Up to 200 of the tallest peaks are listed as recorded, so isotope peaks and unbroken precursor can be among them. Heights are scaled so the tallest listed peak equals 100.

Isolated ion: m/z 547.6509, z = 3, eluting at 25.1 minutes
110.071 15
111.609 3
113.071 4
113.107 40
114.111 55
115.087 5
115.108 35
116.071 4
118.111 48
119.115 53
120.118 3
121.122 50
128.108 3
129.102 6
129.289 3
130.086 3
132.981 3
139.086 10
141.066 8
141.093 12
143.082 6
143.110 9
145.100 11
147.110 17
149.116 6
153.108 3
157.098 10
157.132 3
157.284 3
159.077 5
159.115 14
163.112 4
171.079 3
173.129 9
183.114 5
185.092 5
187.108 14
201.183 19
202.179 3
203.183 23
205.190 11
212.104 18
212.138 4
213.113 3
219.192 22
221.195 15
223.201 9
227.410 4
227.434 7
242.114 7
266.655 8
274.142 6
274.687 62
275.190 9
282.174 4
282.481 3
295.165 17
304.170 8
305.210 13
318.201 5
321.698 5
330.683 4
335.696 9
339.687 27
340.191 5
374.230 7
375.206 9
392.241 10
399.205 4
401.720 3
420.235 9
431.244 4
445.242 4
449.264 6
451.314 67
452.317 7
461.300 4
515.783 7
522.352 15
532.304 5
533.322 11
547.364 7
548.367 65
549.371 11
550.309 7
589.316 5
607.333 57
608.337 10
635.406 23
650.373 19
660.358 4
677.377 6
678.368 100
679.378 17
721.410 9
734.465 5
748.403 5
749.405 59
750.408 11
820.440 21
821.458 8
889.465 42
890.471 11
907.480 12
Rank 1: [iTRAQ8plex]-SGTGAAASVSPK[iTRAQ8plex]
Confidence: high
Other possibilities: -
Theoretical neutral mass: 1639.9355 Da; Cleavages seen: 11 of 11; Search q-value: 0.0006; Neutral mass: 1639.931 Da
Identified fragments: reporter (113.107); reporter (114.111); int AA-CO (115.087); reporter (115.108); reporter (118.111); reporter (119.115); reporter (120.118); reporter (121.122); int GT-H2O (141.066); int AA (143.082); int SP-CO (157.098); int GT (159.077); int SP (185.092); int SV (187.108); y2^2 (274.687); y2^2 13C (275.190); intact tag (305.210); y3^2 (318.201); b1 (392.241); b2 (449.264); y1 (451.314); y1 13C (452.317); b3-H2O (532.304); b3 (550.309); b4-H2O (589.316); b4 (607.333); b4 13C (608.337); y3 (635.406); a5 (650.373); b5-H2O (660.358); b5 (678.368); a6 (721.410); y4 (734.465); b6 (749.405); b6 13C (750.408); b7 (820.440); b8-H2O (889.465); b8-H2O 13C (890.471); b8 (907.480)

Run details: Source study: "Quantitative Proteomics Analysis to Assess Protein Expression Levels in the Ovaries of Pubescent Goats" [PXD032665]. The analysed material came from Capra hircus. Sample details: strain: Anhui white goat; material: ovary; itraq mix: prepubertal and pubertal ovaries. Proteolytic enzyme: trypsin. The spectra were recorded on Q Exactive HF.